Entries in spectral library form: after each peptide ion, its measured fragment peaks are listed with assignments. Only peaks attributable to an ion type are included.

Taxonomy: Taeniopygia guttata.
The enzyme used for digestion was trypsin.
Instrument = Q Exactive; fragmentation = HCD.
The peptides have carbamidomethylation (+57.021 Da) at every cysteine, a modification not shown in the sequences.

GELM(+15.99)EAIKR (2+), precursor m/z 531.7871
x=84.045 y=14 imm E-H2O
x=84.081 y=24 imm K-NH3
x=86.097 y=100 imm L/I
x=102.055 y=11 imm E
x=159.076 y=20 a2
x=175.119 y=39 y1
x=187.071 y=41 b2
x=261.125 y=8 internal-LM(+15.99)
x=272.160 y=2 a3
x=300.156 y=17 b3
x=303.214 y=9 y2
x=382.208 y=5 y6²⁺
x=406.753 y=4 y7-CH4SO²⁺
x=416.298 y=10 y3
x=438.753 y=5 y7²⁺
x=487.333 y=22 y4
x=499.782 y=5 parent-CH4SO²⁺
x=616.379 y=32 y5
x=699.414 y=23 y6-CH4SO
x=763.414 y=14 y6
x=812.494 y=10 y7-CH4SO
Match probability: 99%